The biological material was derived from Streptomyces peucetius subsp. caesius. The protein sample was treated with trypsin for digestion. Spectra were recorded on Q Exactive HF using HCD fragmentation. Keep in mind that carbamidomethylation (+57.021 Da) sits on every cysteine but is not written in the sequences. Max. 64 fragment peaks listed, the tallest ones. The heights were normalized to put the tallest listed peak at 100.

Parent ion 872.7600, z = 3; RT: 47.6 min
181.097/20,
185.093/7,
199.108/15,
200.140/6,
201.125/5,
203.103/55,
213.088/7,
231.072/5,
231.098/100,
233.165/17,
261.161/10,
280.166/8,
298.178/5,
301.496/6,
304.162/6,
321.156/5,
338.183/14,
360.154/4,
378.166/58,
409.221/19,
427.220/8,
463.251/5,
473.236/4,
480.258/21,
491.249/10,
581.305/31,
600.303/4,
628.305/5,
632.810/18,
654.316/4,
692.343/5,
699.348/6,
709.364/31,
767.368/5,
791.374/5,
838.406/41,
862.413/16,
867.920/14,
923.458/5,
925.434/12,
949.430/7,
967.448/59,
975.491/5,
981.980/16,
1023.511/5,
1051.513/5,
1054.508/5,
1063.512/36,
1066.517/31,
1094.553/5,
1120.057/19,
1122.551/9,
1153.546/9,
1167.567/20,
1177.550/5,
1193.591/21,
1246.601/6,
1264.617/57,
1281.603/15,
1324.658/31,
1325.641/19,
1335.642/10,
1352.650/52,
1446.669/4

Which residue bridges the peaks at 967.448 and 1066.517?
Peak-to-peak difference 99.069; matches valine (V), residue mass 99.068.

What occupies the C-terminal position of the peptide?
Arginine [R].

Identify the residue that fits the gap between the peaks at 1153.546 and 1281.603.
Between the peaks lies a gap of 128.057, matching glutamine (Q), for which the residue mass is 128.059.

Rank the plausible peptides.
TEFLYLDRDQAPTVEEQTAAYR - 99%

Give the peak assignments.
b2 at 231.098 | y8 at 967.448 | b3 at 378.166 | y11 at 1264.617 | a2 at 203.103 | b11 at 1352.650 | y7 at 838.406 | y18²⁺ at 1063.512 | y5 at 581.305 | a11 at 1324.658 | y6 at 709.364 | y9 at 1066.517 | y4 at 480.258 | y20²⁺ at 1193.591 | int. PT-H2O at 181.097 | y10 at 1167.567 | y3 at 409.221 | y19²⁺ at 1120.057 | y11²⁺ at 632.810 | int. FL-CO at 233.165 | y17²⁺ at 981.980 | int. PT at 199.108 | b10 at 1281.603 | y2 at 338.183 | y15²⁺ at 867.920 | y16²⁺ at 925.434 | b4 at 491.249 | int. FL at 261.161 | y12 at 1335.642 | b9 at 1153.546 | int. PTV-H2O at 280.166 | int. PTVE at 427.220 | y8-H2O at 949.430 | b2-H2O at 213.088 | y11-H2O at 1246.601 | y6-NH3 at 692.343 | int. PTV at 298.178 | y18-H2O²⁺ at 1054.508 | y2-NH3 at 321.156 | int. TV at 201.125 | b13-NH3²⁺ at 767.368 | b3-H2O at 360.154 | y13-NH3 at 1446.669 | b5 at 654.316 | b4-H2O at 473.236

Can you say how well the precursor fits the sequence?
The error is +3.0 ppm relative to the theoretical m/z of 872.7574.

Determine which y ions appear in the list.
y2, y3, y4, y5, y6, y7, y8, y9, y10, y11, y12, y15, y16, y17, y18, y19 and y20.

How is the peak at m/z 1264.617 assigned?
m/z: 1264.617 | Ion: y11 | Description: the last 11 residues (PTVEEQTAAYR), charge 1+

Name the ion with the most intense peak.
The ion observed at m/z 231.098 is b2. It represents the first 2 residues (TE), charge 1+.